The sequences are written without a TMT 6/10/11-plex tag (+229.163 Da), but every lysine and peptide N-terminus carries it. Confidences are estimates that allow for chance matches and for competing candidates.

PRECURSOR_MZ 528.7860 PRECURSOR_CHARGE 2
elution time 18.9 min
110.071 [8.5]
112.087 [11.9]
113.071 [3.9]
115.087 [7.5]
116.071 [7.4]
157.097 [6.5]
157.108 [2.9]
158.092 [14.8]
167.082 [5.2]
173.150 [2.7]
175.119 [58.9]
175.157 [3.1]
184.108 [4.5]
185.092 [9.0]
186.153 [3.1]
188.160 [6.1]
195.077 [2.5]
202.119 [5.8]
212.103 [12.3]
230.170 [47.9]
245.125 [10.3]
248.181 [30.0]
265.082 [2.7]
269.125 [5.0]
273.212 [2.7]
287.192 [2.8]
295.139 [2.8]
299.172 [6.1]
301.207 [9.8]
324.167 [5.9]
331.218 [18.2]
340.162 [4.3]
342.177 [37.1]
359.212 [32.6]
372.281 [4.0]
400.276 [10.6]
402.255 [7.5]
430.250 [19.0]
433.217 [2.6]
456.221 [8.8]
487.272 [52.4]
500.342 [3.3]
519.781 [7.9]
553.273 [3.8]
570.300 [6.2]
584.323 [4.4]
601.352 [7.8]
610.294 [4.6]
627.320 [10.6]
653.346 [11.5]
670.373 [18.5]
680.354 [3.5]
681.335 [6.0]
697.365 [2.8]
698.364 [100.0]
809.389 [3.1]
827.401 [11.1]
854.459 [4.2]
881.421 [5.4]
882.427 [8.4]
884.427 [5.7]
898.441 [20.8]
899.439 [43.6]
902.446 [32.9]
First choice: EAGPNPSR (confidence 99%)
Elemental formula: C41[13C]4H74N13[15N]O15
Theoretical neutral mass: 1055.5563 Da
Error: +1.1 ppm
Explained intensity: 65%
Bond coverage: 6 of 7
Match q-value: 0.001
Organism: Homo sapiens
Stretches of unproven order: P6-S7
Assignments: 175.119 y1 | 570.300 y5 | 627.320 y6 | 359.212 b1 | 430.250 b2 | 487.272 b3 | 584.323 b4 | 698.364 b5 | 157.108 y1-H2O | 158.092 y1-NH3 | 245.125 y2-NH3 | 342.177 y3-NH3 | 456.221 y4-NH3 | 553.273 y5-NH3 | 610.294 y6-NH3 | 680.354 b5-H2O | 681.335 b5-NH3 | 331.218 a1 | 402.255 a2 | 670.373 a5 | 519.781 p-H2O^2 | 157.097 int(PS-CO) | 167.082 int(PS-H2O) | 184.108 int(PN-CO) | 185.092 int(PS) | 212.103 int(PN) | 269.125 int(GPN) | 340.162 int(AGPN) | 112.087 immonium R-NH3 | 230.170 tag ion

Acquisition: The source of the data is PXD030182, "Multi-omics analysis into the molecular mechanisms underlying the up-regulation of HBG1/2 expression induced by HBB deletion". Material from Homo sapiens was analysed. Conditions of this sample: strain: HUDEP2; material: cells; mixed conditions: wild type and HBB knockout. Peptides were generated by digestion with trypsin. Spectra were recorded on LTQ Orbitrap using HCD fragmentation.